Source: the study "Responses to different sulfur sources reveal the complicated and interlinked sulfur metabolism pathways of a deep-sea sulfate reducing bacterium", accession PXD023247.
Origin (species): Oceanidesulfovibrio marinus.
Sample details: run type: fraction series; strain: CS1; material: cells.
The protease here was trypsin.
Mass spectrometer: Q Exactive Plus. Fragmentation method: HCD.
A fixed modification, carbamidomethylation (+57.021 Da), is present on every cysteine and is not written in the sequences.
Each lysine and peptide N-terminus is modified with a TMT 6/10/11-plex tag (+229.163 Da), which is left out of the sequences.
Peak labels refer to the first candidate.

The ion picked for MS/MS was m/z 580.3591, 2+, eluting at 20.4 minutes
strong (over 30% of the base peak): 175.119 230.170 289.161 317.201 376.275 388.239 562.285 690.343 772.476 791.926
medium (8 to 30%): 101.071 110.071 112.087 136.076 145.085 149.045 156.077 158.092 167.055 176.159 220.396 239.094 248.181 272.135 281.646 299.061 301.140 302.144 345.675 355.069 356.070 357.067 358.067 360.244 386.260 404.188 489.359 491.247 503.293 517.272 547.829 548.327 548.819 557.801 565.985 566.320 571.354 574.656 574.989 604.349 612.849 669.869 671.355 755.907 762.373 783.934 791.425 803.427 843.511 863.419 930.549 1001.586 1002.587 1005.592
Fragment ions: 376.275 = y1 | 489.359 = y2 | 772.476 = y5 | 843.511 = y6 | 317.201 = b1 | 388.239 = b2 | 671.355 = b5 | 360.244 = a2 | 571.354 = parent-H2O++ | 230.170 = whole tag
Interpretation: SAPGELK 80%
Measured neutral mass: 1158.704 Da
Probably mixed in: CTAQLATGSTIDNR, 3+, precursor 579.63. Ions: 175.119 = y1 | 289.161 = y2 | 404.188 = y3 | 491.247 = b2 | 517.272 = y4 | 562.285 = b3 | 690.343 = b4 | 762.373 = y7 | 803.427 = b5 | 863.419 = y8